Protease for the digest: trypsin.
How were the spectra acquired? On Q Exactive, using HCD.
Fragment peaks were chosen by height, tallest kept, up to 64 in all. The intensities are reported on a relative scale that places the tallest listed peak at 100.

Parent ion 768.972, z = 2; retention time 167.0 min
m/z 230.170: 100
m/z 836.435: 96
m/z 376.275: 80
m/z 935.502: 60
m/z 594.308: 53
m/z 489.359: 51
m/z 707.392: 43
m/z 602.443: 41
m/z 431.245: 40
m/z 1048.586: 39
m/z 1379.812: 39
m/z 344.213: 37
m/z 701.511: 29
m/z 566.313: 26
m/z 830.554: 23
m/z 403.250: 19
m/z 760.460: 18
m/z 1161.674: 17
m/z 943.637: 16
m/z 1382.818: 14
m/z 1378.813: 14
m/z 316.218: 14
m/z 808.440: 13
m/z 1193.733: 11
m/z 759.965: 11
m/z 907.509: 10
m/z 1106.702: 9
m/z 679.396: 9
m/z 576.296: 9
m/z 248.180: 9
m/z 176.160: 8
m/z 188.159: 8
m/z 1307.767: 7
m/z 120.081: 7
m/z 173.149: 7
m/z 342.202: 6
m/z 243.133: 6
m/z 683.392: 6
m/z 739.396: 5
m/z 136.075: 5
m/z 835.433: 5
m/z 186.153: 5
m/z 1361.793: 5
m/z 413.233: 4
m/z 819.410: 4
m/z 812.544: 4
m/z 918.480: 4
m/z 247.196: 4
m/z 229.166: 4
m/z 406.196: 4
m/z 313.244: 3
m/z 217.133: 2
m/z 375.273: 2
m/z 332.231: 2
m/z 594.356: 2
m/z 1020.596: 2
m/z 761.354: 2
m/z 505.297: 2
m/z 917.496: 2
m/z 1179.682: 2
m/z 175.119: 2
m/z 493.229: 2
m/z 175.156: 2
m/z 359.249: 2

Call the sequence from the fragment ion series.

The precursor m/z of 768.972 at charge 2+ translates to a neutral mass of 1535.929 Da.

Series: y; read from: C-terminus; start: water plus a proton (19.018):
y1 376.275: +357.257 = K(+229.16)
y2 489.359: +113.084 = L/I
y3 602.443: +113.084 = L/I
y4 701.511: +99.068 = V
y5 830.554: +129.043 = E
y6 943.637: +113.083 = L/I
y7 1106.702: +163.065 = Y
y8 1193.733: +87.031 = S
From: last y ion; to: whole peptide (MH+); difference: 343.20 = N with the terminal +229.16

The b-ion series, read from the N-terminus, with a start of 1.007 (one proton):
b1 344.213: +343.206 = N with the terminal +229.16
b2 431.245: +87.032 = S
b3 594.308: +163.063 = Y
b4 707.392: +113.084 = L/I
b5 836.435: +129.043 = E
b6 935.502: +99.067 = V
b7 1048.586: +113.084 = L/I
b8 1161.674: +113.088 = L/I
Remainder from the last b ion to MH+ minus water: 357.25 = K(+229.16)

Peptide matched to the spectrum: [+229.1629]-NSYLEVLLK[+229.1629], computed mass 1535.933 Da. The mass differences alone cannot distinguish L from I.

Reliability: 99%
Annotated peaks: {"imm Y": 136.08, "tag ion": 230.17, "internal LE": 243.13, "a1": 316.22, "internal LEV": 342.20, "b1": 344.21, "y1-NH3": 359.25, "y1": 376.28, "a2": 403.25, "internal YLE": 406.20, "b2-H2O": 413.23, "b2": 431.25, "y2": 489.36, "internal SYLE": 493.23, "a3": 566.31, "b3-H2O": 576.30, "b3": 594.31, "y3": 602.44, "a4": 679.40, "y4": 701.51, "b4": 707.39, "precursor-H2O²⁺": 759.97, "precursor-NH3²⁺": 760.46, "a5": 808.44, "y5-H2O": 812.54, "b5-NH3": 819.41, "y5": 830.55, "b5": 836.44, "a6": 907.51, "b6-H2O": 917.50, "b6-NH3": 918.48, "b6": 935.50, "y6": 943.64, "a7": 1020.60, "b7": 1048.59, "y7": 1106.70, "b8": 1161.67, "y8": 1193.73}